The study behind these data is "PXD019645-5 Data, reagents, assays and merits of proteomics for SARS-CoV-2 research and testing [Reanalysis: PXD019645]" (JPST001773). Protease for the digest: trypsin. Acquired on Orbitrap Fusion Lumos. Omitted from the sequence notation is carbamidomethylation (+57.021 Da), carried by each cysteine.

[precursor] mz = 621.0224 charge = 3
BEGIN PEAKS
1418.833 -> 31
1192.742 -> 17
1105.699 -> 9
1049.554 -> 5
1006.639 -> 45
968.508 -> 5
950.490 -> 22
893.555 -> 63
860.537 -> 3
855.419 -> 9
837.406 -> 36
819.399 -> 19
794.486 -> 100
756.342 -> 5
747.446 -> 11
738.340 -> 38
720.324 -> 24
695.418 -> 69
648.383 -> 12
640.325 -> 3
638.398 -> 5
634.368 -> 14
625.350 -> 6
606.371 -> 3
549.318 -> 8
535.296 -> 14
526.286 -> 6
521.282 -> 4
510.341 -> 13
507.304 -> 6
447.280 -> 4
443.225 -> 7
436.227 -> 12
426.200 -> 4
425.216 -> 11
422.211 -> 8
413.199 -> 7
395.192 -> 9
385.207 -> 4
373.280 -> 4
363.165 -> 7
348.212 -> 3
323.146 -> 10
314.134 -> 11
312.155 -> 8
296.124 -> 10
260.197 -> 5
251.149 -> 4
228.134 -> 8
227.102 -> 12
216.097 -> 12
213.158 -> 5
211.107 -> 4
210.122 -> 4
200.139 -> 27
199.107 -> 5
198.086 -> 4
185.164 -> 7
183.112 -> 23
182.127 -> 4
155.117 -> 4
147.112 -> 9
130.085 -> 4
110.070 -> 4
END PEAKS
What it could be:
1. QVTNPESVLVVGQHILK (99%)
Share of listed intensity explained: 80%
Bonds covered: 13 of 16
Residues the ladder does not order: Q1-V2, T3-N4, P5-E6
Fragment matches: imm. H 110.07, y1-NH3 130.09, y1 147.11, internal-VL-CO 185.16, internal-TN-H2O 198.09, internal-PE-CO 199.11, a2 200.14, b2-H2O 210.12, b2-NH3 211.11, internal-VL 213.16, internal-TN 216.10, internal-PE 227.10, b2 228.13, internal-HI 251.15, y2 260.20, internal-PES-H2O 296.12, b3-NH3 312.16, internal-PES 314.13, internal-GQH 323.15, y6 2+ 348.21, y3 373.28, internal-PESV 413.20, internal-VGQH 422.21, b4-H2O 425.22, b4-NH3 426.20, internal-GQHI 436.23, b4 443.23, y8 2+ 447.28, y4 510.34, internal-PESVL 526.29, internal-PESVLV 625.35, y5 638.40, y6 695.42, b7-H2O 738.34, b7 756.34, y7 794.49, b8-H2O 837.41, b8 855.42, y8 893.56, b9-H2O 950.49, b9 968.51, y9 1006.64, b10-H2O 1049.55, y10 1105.70, y11 1192.74, y13 1418.83